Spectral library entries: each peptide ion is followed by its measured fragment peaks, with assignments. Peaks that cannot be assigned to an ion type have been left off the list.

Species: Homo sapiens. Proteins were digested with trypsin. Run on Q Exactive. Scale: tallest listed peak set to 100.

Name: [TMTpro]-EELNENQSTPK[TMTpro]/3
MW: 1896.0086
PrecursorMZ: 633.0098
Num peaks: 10
434.26 7 b1+
451.32 18 y1+
548.37 100 y2+
563.30 19 b2+
658.37 4 b3-H2O+
676.38 28 b3+
736.45 15 y4+
790.42 27 b4+
919.47 22 b5+
1033.51 16 b6+
Reliability: 99%

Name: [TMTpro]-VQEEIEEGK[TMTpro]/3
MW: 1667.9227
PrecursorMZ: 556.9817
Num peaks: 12
305.21 6 intact tag
404.28 18 b1+
451.32 18 y1+
508.33 50 y2+
532.34 14 b2+
619.37 6 y3-H2O+
637.38 28 y3+
661.38 20 b3+
748.41 5 y4-H2O+
766.42 21 y4+
790.42 100 b4+
903.51 17 b5+
Reliability: 99%

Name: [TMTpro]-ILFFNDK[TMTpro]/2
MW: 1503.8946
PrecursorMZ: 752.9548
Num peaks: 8
305.21 98 intact tag
390.30 62 a1+
418.30 93 b1+
451.32 100 y1+
531.39 71 b2+
566.35 64 y2+
678.45 97 b3+
827.46 82 y4+
Reliability: 95%

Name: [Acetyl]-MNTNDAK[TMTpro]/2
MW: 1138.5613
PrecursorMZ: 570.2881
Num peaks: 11
288.10 17 b2+
305.21 14 intact tag
361.15 6 a3+
371.14 9 b3-H2O+
445.17 6 internal NTND
451.32 100 y1+
522.36 68 y2+
618.22 6 b5+
637.38 53 y3+
734.40 12 y4-NH3+
751.42 42 y4+
Reliability: 99%

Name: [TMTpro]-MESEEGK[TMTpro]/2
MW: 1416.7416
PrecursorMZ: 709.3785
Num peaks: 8
305.21 69 intact tag
436.25 100 b1+
451.32 53 y1+
508.35 64 y2+
565.30 50 b2+
637.38 49 y3+
853.46 86 y5+
982.50 90 y6+
Reliability: 95%